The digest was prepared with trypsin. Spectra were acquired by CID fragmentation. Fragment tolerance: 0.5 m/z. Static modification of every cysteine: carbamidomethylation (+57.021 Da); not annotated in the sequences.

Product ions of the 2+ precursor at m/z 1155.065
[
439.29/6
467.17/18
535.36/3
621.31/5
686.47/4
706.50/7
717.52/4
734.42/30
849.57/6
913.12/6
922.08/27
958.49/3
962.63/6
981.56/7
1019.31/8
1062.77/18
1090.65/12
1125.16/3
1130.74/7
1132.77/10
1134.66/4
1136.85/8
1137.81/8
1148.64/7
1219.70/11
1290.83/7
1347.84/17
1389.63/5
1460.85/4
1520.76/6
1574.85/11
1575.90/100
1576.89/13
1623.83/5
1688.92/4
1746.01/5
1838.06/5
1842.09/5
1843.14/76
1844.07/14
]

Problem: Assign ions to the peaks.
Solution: 686.47: y5 | 849.57: y6 | 1148.64: y9 | 1219.70: y10 | 1290.83: y11 | 1347.84: y12 | 1575.90: y14 | 1688.92: y15 | 1746.01: y16 | 1843.14: y17 | 922.08: y17(2+) | 1019.31: y19(2+) | 1062.77: y20(2+) | 467.17: b5 | 621.31: b7 | 734.42: b8 | 962.63: b10 | 1090.65: b12 | 1389.63: b15 | 1623.83: b17 | 1838.06: b19 | 1130.74: y9-H2O | 913.12: y17-H2O(2+) | 981.56: y18-H2O(2+) | 717.52: b8-NH3 | 439.29: a5 | 706.50: a8 | 1576.89: y14 iso1 | 1844.07: y17 iso1

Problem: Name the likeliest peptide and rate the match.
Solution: ANSGHPGLPMGAAPMAYTLWTR(+10.01) - near certain

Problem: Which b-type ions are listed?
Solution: b5, b7, b8, b10, b12, b15, b17 and b19.